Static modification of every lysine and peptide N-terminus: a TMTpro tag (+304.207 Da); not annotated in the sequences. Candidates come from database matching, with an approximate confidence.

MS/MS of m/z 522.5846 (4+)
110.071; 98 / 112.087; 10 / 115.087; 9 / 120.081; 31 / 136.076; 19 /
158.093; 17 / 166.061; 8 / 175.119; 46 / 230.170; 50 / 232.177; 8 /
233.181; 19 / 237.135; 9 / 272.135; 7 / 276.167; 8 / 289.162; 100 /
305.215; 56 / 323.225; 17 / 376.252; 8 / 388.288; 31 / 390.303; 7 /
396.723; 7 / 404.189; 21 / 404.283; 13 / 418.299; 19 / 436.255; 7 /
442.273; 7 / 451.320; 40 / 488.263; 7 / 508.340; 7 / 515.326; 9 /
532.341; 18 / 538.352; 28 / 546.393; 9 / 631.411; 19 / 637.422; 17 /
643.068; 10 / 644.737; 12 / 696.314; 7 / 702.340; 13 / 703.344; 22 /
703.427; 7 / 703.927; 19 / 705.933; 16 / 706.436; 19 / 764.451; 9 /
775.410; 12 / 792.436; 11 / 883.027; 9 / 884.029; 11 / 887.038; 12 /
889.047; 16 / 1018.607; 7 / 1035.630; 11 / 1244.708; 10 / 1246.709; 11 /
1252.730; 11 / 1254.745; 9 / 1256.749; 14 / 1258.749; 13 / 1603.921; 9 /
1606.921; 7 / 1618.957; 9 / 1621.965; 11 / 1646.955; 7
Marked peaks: 451.320 y1 +K | 538.352 y2 +S | 637.422 y3 +V | 792.436 b4 | 396.723 b4^2+ | 1018.607 b6 +LL | 515.326 b2-17 | 775.410 b4-17 | 112.087 R-17 immonium | 305.215 whole tag
Best match: RAMELLKVSK
How sure: 90%
Modified residues: only the fixed ones; Formula: C75[13C]21H170N18[15N]6O23S; Theoretical neutral mass: 2086.3118 Da; Intensity explained: 18%; Cleavages seen: 5 of 9; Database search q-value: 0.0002; Organism: Homo sapiens; Observed mass: 2086.309 Da; Order taken from the database: R1-E4

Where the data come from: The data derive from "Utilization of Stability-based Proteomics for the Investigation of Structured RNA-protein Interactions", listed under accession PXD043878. Source species: Homo sapiens. Sample details: strain: LNCaP; material: nuclear lysate. Enzyme used for proteolysis: trypsin. Fragmentation: HCD; instrument: Orbitrap Exploris 480.